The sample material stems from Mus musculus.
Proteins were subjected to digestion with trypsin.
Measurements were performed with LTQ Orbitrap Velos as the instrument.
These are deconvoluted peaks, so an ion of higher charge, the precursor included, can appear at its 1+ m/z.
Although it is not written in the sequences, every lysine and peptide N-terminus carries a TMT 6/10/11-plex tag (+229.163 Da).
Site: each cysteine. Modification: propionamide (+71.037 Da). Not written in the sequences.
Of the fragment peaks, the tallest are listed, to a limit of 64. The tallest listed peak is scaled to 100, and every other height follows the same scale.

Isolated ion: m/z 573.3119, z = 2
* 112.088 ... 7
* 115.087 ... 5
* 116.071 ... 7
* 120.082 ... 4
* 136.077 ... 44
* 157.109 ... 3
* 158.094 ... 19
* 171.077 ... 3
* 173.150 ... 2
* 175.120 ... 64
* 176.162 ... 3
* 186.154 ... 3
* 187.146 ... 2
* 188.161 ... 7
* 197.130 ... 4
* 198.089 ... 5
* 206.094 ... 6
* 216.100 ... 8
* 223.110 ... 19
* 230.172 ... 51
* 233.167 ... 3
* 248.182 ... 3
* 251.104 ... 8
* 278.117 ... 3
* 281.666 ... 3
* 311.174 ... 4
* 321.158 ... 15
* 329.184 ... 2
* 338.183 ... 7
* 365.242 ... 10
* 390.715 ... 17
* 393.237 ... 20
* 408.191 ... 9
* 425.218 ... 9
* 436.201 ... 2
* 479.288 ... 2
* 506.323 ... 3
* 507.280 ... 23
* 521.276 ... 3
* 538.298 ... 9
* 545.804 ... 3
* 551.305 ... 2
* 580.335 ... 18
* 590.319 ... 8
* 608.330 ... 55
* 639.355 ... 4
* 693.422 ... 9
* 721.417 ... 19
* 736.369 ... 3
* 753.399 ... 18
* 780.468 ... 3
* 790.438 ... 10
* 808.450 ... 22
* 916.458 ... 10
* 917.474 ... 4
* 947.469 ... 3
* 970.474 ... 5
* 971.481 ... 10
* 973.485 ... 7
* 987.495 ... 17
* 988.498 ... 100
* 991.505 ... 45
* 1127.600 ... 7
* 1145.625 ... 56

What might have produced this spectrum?
YNTISYR (high)

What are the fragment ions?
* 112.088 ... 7 [imm R-17]
* 115.087 ... 5 [unknown]
* 116.071 ... 7 [unknown]
* 120.082 ... 4 [unknown]
* 136.077 ... 44 [imm Y]
* 157.109 ... 3 [y_1-18]
* 158.094 ... 19 [y_1-17]
* 171.077 ... 3 [unknown]
* 173.150 ... 2 [unknown]
* 175.120 ... 64 [y_1]
* 176.162 ... 3 [unknown]
* 186.154 ... 3 [unknown]
* 187.146 ... 2 [unknown]
* 188.161 ... 7 [unknown]
* 197.130 ... 4 [unknown]
* 198.089 ... 5 [int NT-18]
* 206.094 ... 6 [unknown]
* 216.100 ... 8 [int NT]
* 223.110 ... 19 [int SY-28]
* 230.172 ... 51 [whole tag]
* 233.167 ... 3 [unknown]
* 248.182 ... 3 [unknown]
* 251.104 ... 8 [int SY]
* 278.117 ... 3 [unknown]
* 281.666 ... 3 [unknown]
* 311.174 ... 4 [y_5-18^2]
* 321.158 ... 15 [y_2-17]
* 329.184 ... 2 [int NTI]
* 338.183 ... 7 [y_2]
* 365.242 ... 10 [a_1]
* 390.715 ... 17 [unknown]
* 393.237 ... 20 [b_1]
* 408.191 ... 9 [y_3-17]
* 425.218 ... 9 [y_3]
* 436.201 ... 2 [unknown]
* 479.288 ... 2 [a_2]
* 506.323 ... 3 [unknown]
* 507.280 ... 23 [b_2]
* 521.276 ... 3 [y_4-17]
* 538.298 ... 9 [y_4]
* 545.804 ... 3 [unknown]
* 551.305 ... 2 [unknown]
* 580.335 ... 18 [a_3]
* 590.319 ... 8 [b_3-18]
* 608.330 ... 55 [b_3]
* 639.355 ... 4 [y_5]
* 693.422 ... 9 [a_4]
* 721.417 ... 19 [b_4]
* 736.369 ... 3 [y_6-17]
* 753.399 ... 18 [y_6]
* 780.468 ... 3 [unknown]
* 790.438 ... 10 [b_5-18]
* 808.450 ... 22 [b_5]
* 916.458 ... 10 [unknown]
* 917.474 ... 4 [unknown]
* 947.469 ... 3 [unknown]
* 970.474 ... 5 [unknown]
* 971.481 ... 10 [unknown]
* 973.485 ... 7 [unknown]
* 987.495 ... 17 [unknown]
* 988.498 ... 100 [unknown]
* 991.505 ... 45 [unknown]
* 1127.600 ... 7 [unknown]
* 1145.625 ... 56 [parent]